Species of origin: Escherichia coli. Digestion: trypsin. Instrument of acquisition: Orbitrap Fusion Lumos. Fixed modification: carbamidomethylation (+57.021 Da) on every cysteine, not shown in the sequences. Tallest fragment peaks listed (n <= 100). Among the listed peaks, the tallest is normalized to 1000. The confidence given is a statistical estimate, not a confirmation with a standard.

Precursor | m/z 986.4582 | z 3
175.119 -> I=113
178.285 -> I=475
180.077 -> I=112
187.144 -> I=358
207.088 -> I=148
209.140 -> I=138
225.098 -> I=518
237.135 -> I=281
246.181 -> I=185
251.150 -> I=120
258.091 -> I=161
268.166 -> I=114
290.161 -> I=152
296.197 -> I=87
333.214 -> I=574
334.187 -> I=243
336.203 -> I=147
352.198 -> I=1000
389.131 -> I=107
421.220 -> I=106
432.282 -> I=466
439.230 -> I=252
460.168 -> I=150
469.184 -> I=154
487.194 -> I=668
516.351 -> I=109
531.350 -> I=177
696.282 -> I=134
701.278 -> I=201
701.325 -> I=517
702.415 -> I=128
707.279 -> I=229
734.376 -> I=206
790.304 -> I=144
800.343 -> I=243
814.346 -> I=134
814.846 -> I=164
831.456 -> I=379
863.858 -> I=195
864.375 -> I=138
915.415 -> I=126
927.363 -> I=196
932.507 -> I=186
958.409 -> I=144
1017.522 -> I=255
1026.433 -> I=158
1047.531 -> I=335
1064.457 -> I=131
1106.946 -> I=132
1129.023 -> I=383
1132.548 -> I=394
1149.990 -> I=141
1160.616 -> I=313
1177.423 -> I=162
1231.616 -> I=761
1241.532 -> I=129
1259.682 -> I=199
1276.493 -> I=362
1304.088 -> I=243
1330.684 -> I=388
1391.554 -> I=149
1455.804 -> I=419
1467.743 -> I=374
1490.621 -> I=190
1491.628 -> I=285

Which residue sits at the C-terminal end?
Lysine, symbol K.

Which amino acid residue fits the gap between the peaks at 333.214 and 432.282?
Taking the difference yields 99.068, in agreement with valine (V), residue mass 99.068.

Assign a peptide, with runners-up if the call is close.
TIHSFDPCMACAVHVVDADGNEVVSVK [confident, 99%]

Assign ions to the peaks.
246.181 (y2), 333.214 (y3), 432.282 (y4), 531.350 (y5), 831.456 (y8), 1017.522 (y10), 1132.548 (y11), 1231.616 (y12), 1330.684 (y13), 1467.743 (y14), 734.376 (y14²⁺), 1129.023 (y21²⁺), 352.198 (b3), 439.230 (b4), 701.325 (b6), 958.409 (b8), 1391.554 (b12), 696.282 (b12²⁺), 1490.621 (b13), 814.346 (b14²⁺), 334.187 (b3-H2O), 421.220 (b4-H2O), 187.144 (a2), 207.088 (internal-HS-H2O), 209.140 (internal-VH-CO), 225.098 (internal-HS), 237.135 (internal-VH), 251.150 (internal-IH), 258.091 (internal-PC), 336.203 (internal-VHV), 389.131 (internal-PCM), 460.168 (internal-PCMA), 487.194 (internal-HSFD), 814.846 (b14²⁺ isotope), 1491.628 (b13 isotope)

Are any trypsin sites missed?
It has none.

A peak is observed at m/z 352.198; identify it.
The ion b3 gives the peak at m/z 352.198; it corresponds to the first 3 residues (TIH), charge 1+.